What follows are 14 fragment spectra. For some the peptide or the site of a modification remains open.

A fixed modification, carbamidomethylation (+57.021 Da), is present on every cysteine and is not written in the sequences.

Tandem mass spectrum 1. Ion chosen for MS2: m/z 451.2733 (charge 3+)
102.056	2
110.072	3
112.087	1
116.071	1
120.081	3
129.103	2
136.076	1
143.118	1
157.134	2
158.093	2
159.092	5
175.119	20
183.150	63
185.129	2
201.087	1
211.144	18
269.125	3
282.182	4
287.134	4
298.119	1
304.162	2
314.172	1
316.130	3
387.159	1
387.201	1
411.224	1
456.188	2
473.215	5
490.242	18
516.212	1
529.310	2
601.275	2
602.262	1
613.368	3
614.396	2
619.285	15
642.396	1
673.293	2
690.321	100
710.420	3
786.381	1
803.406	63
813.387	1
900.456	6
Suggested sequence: RTTVALPPVLER (prob. 0.90)
Mods: none
Theoretical neutral mass: 1350.7983 Da
Protein: Transcriptional regulatory protein TcrA (tcrA1, A0ABY3YWN1)
Matched peaks:
y1 175.12
y2 304.16
y5 613.37
y6 710.42
b5 529.31
b6 642.40
y1-NH3 158.09
y2-NH3 287.13
a6 614.40
immonium E 102.06
immonium R-NH3 112.09

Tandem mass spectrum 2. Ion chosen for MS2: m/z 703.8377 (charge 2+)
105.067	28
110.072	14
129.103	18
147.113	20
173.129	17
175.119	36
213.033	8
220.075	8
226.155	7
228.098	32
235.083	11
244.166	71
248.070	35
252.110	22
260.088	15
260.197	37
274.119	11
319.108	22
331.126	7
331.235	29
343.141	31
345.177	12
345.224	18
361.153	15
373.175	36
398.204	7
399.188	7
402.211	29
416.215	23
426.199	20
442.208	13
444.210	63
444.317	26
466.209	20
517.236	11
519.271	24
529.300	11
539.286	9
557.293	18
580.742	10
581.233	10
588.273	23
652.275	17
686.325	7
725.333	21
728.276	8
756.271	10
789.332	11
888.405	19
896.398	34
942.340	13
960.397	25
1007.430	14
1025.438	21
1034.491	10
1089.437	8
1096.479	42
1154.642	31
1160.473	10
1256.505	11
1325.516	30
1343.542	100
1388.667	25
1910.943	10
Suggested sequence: RTDLTDADAAAMR (prob. 0.90)
Mods: none
Theoretical neutral mass: 1405.6620 Da
Protein: DUF3140 domain-containing protein (SRIMR7_38495, A0ABY3ZE10)
Matched peaks:
y1 175.12
y5 519.27
y10 1034.49
b8 888.41

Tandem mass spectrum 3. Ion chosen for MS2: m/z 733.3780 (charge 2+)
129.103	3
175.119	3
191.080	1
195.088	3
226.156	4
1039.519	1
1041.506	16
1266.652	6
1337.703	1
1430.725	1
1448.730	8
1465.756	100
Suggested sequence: GHSKPEREEQLR (prob. 0.60)
Matched peaks:
y1 175.12
b2 195.09
y8-NH3 1039.52
precursor 1465.76

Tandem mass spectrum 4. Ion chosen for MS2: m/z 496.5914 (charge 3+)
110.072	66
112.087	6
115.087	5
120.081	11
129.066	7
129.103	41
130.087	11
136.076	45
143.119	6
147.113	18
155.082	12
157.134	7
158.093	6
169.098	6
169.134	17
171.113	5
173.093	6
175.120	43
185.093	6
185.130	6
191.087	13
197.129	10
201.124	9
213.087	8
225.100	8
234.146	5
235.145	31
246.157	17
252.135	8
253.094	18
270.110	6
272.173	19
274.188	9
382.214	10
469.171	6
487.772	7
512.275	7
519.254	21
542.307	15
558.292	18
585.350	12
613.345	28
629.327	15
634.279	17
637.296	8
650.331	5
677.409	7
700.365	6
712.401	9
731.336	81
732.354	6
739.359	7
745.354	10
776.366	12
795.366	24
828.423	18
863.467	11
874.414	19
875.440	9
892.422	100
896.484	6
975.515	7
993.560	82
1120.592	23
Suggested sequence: RLTGNAVM[Oxidation]APGDAAK (prob. 0.90)
Mods: oxidation on M8
Theoretical neutral mass: 1486.7562 Da
Protein: Large ribosomal subunit protein bL35 (rpmI, A0ABY3ZF87)
Matched peaks:
y1 147.11
y6 558.29
y7 629.33
y8 776.37
y9 875.44
b5 542.31
b6 613.35
y1-H2O 129.10
y1-NH3 130.09
y2-NH3 201.12
a6 585.35
immonium R-NH3 112.09

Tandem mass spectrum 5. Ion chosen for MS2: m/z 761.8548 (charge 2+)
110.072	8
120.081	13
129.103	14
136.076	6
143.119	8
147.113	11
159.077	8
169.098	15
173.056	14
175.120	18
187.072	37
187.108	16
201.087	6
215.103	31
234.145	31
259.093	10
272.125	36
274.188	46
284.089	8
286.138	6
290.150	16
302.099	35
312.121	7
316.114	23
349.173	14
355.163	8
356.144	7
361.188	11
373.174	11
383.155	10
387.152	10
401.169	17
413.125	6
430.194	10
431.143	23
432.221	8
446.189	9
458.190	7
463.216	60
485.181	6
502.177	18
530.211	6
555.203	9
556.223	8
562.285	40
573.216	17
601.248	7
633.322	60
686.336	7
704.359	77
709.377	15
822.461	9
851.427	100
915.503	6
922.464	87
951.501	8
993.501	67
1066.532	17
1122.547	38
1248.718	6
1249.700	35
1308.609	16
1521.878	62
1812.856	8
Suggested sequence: VDGEEAAFAAVNDSK (prob. 0.99)
Mods: none
Theoretical neutral mass: 1521.6947 Da
Protein: NADP-dependent glyceraldehyde-3-phosphate dehydrogenase (gapN, A0ABY3YYS0)
Matched peaks:
y1 147.11
y2 234.15
y3 349.17
y4 463.22
y5 562.29
y6 633.32
y7 704.36
y8 851.43
y9 922.46
y10 993.50
y11 1122.55
y13 1308.61
b2 215.10
b3 272.13
b4 401.17
b5 530.21
b6 601.25
y1-H2O 129.10
y4-NH3 446.19
b4-H2O 383.16
a2 187.11
a4 373.17
internal-GE-CO 159.08
internal-DG 173.06
internal-GE 187.07
internal-EA 201.09
internal-EE 259.09
internal-DGE-H2O 284.09
internal-AAF 290.15
internal-DGE 302.10
internal-GEE 316.11
internal-AAFA 361.19
internal-GEEA 387.15
internal-DGEE 431.14
immonium F 120.08

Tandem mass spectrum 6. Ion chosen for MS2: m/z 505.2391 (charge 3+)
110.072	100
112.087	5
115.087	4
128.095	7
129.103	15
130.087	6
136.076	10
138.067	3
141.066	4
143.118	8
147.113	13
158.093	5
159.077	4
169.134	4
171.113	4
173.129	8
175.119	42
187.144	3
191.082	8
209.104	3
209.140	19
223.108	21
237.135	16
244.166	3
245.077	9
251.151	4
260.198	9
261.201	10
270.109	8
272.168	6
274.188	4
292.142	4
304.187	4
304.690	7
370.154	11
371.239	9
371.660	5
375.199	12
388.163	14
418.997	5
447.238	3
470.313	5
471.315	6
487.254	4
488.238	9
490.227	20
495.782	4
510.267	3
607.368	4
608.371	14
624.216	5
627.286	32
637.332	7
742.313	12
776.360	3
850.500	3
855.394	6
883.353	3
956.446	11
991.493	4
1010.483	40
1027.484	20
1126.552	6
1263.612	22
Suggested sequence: SYHVATLDHDAER (prob. 0.99)
Mods: none
Theoretical neutral mass: 1512.6957 Da
Protein: Thermostable monoacylglycerol lipase (SRIMR7_30395, A0ABY3Z827)
Matched peaks:
y1 175.12
y3 375.20
y4 490.23
y5 627.29
y6 742.31
y6 2+ 371.66
y7 855.39
y8 956.45
y9 1027.48
y10 1126.55
y11 1263.61
b3 388.16
y1-NH3 158.09
b3-H2O 370.15
a2 223.11
internal-VA-CO 143.12
internal-VA 171.11
internal-HV-CO 209.14
internal-HV 237.14
immonium H 110.07
immonium R-NH3 112.09
immonium Y 136.08

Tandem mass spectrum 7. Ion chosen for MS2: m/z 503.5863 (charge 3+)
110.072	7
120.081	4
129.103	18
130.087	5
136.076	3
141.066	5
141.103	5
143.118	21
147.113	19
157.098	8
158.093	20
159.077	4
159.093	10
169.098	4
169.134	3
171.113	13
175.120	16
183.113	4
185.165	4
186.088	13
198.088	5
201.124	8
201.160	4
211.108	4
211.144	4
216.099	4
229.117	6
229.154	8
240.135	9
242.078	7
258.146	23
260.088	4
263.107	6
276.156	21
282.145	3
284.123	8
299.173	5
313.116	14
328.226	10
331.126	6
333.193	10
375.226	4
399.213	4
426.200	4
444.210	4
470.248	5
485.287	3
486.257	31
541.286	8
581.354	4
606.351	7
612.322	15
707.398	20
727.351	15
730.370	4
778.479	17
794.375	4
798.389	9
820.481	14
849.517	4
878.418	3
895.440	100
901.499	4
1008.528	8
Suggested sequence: VADGSALPADAAAHSR (prob. 0.99)
Mods: none
Theoretical neutral mass: 1507.7379 Da
Protein: Lysine--tRNA ligase (lysS, A0ABY3Z3N2)
Matched peaks:
y1 175.12
y3 399.21
y4 470.25
y5 541.29
y6 612.32
y7 727.35
y8 798.39
y9 895.44
y10 1008.53
b2 171.11
y1-NH3 158.09
y9-NH3 878.42
a2 143.12
a3 258.15
internal-SA-H2O 141.07
internal-PA-CO 141.10
internal-SA 159.08
internal-PA 169.10
internal-GSA-H2O 198.09
internal-LP 211.14
internal-GSA 216.10
internal-DGS-H2O 242.08
internal-DGS 260.09
internal-PAD 284.12
internal-ADGS 331.13
internal-PADAA 426.20
immonium H 110.07

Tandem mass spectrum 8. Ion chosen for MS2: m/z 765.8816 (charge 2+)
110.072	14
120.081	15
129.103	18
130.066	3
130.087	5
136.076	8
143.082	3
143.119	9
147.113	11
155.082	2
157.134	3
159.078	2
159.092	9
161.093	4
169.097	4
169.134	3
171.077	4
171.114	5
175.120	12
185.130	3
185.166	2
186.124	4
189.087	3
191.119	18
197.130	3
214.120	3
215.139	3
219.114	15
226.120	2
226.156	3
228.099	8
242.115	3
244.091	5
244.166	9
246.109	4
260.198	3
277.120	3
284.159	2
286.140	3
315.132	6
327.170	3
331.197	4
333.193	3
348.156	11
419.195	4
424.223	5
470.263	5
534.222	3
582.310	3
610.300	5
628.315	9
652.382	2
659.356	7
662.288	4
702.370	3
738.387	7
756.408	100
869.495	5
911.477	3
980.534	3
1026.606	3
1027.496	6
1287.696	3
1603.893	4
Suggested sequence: AFEADQIPPTQWK (prob. 0.99)
Mods: none
Theoretical neutral mass: 1529.7514 Da
Protein: RNA polymerase sigma factor SigA (hrdB1, A0ABY3Z1X8)
Matched peaks:
y1 147.11
y2 333.19
y5 659.36
y6 756.41
y7 869.50
b2 219.11
b3 348.16
b4 419.20
b5 534.22
y1-H2O 129.10
y1-NH3 130.09
y8-NH3 980.53
a2 191.12
internal-FE 277.12
internal-ADQ 315.13
internal-PTQ 327.17
internal-PPTQ 424.22
internal-PPTQW 610.30
immonium F 120.08
immonium W 159.09

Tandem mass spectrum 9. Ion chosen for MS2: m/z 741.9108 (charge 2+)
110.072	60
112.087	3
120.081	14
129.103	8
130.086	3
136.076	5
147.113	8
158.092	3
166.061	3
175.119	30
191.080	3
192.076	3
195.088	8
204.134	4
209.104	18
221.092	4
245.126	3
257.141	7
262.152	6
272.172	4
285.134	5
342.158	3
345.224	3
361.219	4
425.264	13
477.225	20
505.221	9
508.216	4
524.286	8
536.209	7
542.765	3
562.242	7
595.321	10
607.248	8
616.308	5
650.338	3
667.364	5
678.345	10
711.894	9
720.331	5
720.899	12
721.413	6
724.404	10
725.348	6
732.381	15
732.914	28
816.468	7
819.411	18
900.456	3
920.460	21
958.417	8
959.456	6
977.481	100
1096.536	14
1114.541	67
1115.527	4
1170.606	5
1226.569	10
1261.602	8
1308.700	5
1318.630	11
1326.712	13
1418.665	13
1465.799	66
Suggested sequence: RRPAADGTLAEVAR (prob. 0.90)
Mods: none
Theoretical neutral mass: 1481.8063 Da
Protein: Diapolycopene oxygenase (crtP, A0ABY3Z8Q9)
Matched peaks:
y1 175.12
y3 345.22
y12 1170.61
y13 1326.71
b6 667.36
b13 1308.70
y1-NH3 158.09
b6-NH3 650.34
immonium R-NH3 112.09

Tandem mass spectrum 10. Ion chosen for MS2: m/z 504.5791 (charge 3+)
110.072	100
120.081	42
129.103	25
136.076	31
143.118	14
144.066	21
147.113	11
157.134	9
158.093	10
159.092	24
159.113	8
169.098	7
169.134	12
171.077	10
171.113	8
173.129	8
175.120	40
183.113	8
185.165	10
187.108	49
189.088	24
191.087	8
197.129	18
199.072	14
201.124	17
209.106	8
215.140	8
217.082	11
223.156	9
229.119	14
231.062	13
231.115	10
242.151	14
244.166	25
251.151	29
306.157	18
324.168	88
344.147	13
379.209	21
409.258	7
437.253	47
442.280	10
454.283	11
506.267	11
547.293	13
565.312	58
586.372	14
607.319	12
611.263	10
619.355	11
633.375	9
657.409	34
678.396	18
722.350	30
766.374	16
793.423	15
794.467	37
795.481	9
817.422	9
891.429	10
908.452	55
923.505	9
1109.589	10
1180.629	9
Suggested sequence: DTDAWEHAQALVR (prob. 0.99)
Mods: none
Theoretical neutral mass: 1510.7165 Da
Protein: Uncharacterized protein (SRIMR7_21585, A0ABY3Z4Q3)
Matched peaks:
y1 175.12
y5 586.37
y6 657.41
y7 794.47
y8 923.51
y9 1109.59
y10 1180.63
b2 217.08
y1-NH3 158.09
b2-H2O 199.07
b11-NH3 2+ 611.26
a2 189.09
immonium H 110.07
immonium W 159.09

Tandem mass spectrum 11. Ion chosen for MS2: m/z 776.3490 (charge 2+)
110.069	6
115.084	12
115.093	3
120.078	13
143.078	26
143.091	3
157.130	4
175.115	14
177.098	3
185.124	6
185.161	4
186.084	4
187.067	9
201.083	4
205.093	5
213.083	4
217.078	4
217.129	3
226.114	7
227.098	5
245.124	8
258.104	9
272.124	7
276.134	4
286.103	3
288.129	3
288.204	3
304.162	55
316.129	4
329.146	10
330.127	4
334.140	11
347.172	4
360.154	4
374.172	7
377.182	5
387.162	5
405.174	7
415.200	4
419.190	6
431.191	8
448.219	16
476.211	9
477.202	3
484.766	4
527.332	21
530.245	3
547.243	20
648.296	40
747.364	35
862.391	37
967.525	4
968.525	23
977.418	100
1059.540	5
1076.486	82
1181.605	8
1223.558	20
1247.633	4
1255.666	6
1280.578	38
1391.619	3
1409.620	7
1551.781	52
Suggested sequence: AAEGFVDDVTGADER (prob. 0.99)
Mods: none
Theoretical neutral mass: 1550.6849 Da
Protein: Peptide deformylase (def1, A0ABY3YYM1)
Matched peaks:
y2 304.16
y3 419.19
y5 547.24
y6 648.30
y7 747.36
y8 862.39
y9 977.42
y10 1076.49
y11 1223.56
y12 1280.58
y13 1409.62
b3 272.12
b4 329.15
b5 476.21
y13-H2O 1391.62
a5 448.22
internal-EGF-H2O 316.13
internal-EGF 334.14
internal-AEGF 405.17
internal-FVDD 477.20

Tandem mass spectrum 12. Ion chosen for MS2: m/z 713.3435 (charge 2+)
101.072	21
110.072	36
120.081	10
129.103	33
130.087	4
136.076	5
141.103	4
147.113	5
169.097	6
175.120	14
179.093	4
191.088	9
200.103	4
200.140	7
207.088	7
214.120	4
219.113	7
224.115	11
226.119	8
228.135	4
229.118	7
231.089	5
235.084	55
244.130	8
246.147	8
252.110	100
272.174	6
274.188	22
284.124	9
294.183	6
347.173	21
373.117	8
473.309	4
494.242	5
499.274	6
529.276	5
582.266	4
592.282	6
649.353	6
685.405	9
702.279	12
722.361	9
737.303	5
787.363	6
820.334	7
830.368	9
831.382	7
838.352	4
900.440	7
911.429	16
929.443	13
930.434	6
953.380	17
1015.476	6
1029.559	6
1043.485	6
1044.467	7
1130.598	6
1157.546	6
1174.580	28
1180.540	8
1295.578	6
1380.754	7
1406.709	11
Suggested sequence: NHPDCLTDKVNL (prob. 0.90)
Mods: only the fixed ones
Theoretical neutral mass: 1424.6718 Da
Protein: Decarboxylase NovR (novR1, A0ABY3YSG9)
Matched peaks:
y2 246.15
y4 473.31
y10 1174.58
b2 252.11
b6 737.30
b7 838.35
b8 953.38
b10 1180.54
y2-H2O 228.14
y2-NH3 229.12
y10-NH3 1157.55
b2-NH3 235.08
b7-H2O 820.33
b10-NH3 2+ 582.27
a2 224.12
internal-VN 214.12
internal-DK 244.13
internal-PDC 373.12
internal-PDCLTD 702.28
immonium H 110.07

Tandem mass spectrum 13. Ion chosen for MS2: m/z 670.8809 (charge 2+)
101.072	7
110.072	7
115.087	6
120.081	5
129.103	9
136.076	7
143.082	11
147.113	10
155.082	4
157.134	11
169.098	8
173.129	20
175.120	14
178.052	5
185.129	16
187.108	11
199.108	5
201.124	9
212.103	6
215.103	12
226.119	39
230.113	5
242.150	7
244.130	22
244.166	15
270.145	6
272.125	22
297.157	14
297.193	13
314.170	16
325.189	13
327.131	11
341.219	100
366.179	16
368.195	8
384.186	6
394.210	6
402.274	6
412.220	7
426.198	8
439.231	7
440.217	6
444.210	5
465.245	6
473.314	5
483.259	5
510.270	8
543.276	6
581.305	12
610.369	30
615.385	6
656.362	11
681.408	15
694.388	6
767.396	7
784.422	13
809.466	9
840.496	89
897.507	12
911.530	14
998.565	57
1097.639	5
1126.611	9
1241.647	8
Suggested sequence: AATVSAPQAAAAALK (prob. 0.99)
Mods: none
Theoretical neutral mass: 1339.7460 Da
Protein: Peptidase propeptide and YPEB domain protein (SRIMR7_12420, A0ABY3Z075)
Matched peaks:
y1 147.11
y4 402.27
y5 473.31
y7 615.39
y9 840.50
y10 911.53
y11 998.57
y12 1097.64
b2 143.08
b3 244.13
y1-H2O 129.10
b3-H2O 226.12
b4-H2O 325.19
b5-H2O 412.22
b6-H2O 483.26
a2 115.09
internal-APQ 297.16
internal-APQA 368.20
internal-SAPQ 384.19
internal-PQAAA 439.23
internal-PQAAAA 510.27
immonium Q 101.07

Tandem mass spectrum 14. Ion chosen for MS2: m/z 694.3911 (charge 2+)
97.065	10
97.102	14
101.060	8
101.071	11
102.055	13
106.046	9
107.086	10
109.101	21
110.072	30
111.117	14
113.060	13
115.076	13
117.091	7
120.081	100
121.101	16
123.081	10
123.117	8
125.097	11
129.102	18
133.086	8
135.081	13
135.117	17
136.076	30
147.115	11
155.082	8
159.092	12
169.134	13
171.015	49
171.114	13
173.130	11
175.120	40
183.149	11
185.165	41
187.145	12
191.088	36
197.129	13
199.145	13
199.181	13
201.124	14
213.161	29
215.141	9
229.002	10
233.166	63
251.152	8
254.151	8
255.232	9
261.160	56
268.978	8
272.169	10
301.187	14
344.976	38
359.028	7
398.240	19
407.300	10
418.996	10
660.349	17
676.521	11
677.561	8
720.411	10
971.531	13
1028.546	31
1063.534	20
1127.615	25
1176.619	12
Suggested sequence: FLVGPTIADWLR (prob. 0.90)
Mods: none
Theoretical neutral mass: 1386.7660 Da
Protein: Latex clearing protein (lcp, A0ABY3YU38)
Matched peaks:
y1 175.12
y5 660.35
y8 971.53
y9 1028.55
y10 1127.62
b2 261.16
a2 233.17
internal-VGP 254.15
immonium F 120.08
immonium W 159.09

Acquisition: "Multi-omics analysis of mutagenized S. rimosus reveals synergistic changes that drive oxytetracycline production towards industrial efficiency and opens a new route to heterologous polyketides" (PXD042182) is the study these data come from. This one is from Streptomyces rimosus subsp. rimosus. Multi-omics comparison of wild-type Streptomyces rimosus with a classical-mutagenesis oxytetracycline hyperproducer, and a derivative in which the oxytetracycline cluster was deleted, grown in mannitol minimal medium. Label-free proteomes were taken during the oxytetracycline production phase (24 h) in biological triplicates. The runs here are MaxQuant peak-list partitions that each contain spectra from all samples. Enzyme: trypsin. These spectra were measured on Q Exactive HF. Fragment peaks have been charge-reduced to 1+ wherever their charge could be determined.